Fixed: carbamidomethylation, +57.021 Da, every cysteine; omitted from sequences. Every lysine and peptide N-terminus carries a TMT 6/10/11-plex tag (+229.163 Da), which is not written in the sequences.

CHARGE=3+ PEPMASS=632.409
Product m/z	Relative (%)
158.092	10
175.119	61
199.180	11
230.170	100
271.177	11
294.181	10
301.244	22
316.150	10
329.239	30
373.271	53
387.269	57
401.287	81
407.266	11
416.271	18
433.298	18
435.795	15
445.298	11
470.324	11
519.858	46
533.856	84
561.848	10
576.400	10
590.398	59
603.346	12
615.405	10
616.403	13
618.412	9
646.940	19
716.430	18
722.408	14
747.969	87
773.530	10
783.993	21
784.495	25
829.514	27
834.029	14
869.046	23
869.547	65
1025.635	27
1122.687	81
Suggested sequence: VSKPPVIISDLIR
Confidence: near certain
Monoisotopic mass: 1894.2021 Da; Backbone bonds with an ion: 9 of 12; Measured neutral mass: 1894.205 Da
Peak assignments: {"175.119": "y1", "401.287": "y3", "603.346": "y5", "716.430": "y6", "829.514": "y7", "1025.635": "y9", "1122.687": "y10", "561.848": "y10^2", "783.993": "y12^2", "329.239": "b1", "416.271": "b2", "773.530": "b3", "387.269": "b3^2", "435.795": "b4^2", "533.856": "b6^2", "590.398": "b7^2", "646.940": "b8^2", "747.969": "b10^2", "158.092": "y1-17", "271.177": "y2-17", "301.244": "a1", "294.181": "int PPV", "316.150": "int ISD", "407.266": "int PPVI", "445.298": "int SK", "230.170": "cleaved tag", "784.495": "y12^2+i"}

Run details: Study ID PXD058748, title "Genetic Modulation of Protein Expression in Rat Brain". The origin of the sample is Rattus norvegicus. The sample: material: whole brain. The peptides come from proteins digested with trypsin. The peptide ions were fragmented by HCD; the mass spectrometer was Orbitrap Fusion.